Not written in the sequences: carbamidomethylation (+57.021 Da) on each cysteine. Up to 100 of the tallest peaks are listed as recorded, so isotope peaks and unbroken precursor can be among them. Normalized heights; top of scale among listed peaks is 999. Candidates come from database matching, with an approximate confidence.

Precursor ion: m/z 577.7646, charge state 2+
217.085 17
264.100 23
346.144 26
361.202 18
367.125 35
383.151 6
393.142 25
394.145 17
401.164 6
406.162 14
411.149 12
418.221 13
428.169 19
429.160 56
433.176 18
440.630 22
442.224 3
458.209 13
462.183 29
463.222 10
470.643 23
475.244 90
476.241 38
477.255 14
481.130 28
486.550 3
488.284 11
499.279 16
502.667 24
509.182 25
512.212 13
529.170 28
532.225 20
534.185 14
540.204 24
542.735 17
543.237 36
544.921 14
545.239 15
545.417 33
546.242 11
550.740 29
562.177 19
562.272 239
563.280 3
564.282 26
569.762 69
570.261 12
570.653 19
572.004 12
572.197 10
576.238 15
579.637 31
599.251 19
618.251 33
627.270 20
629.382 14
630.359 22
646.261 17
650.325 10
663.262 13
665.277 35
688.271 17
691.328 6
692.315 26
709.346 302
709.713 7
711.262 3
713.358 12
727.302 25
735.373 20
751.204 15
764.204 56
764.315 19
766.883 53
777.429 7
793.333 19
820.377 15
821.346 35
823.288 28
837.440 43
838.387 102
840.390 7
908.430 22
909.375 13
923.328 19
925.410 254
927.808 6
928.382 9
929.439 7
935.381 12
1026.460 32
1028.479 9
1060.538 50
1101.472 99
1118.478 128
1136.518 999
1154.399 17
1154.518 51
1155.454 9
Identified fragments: y6 709.346 | y8 925.410 | y5 562.272 | y7 838.387 | y4 475.244 | b4-NH3 429.160 | y7-NH3 821.346 | y9 1026.460 | y6-NH3 692.315 | y2 361.202 | y5-NH3 545.239 | y7-H2O 820.377 | y4-NH3 458.209 | b6-NH3 663.262 | y3 418.221 | y5-NH3 isotope 546.242 | y8 2+ 463.222 | y6-H2O 691.328 | y5 isotope 563.280
Sequence: QTSEFSGGWR (prob. 99%)
Modified residues: none
Chemical formula: C50H71N15O17
Calculated mass: 1153.5152 Da
Precursor error: -0.5 ppm
Matched intensity: 31%
Cleavages seen: 8 of 9
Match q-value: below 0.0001
Residues whose order the peaks leave open: W9-R10

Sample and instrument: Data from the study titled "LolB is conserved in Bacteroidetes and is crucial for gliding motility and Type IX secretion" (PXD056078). The biological source of the sample is Flavobacterium johnsoniae. Proteolysis: trypsin. Spectra from timsTOF Pro.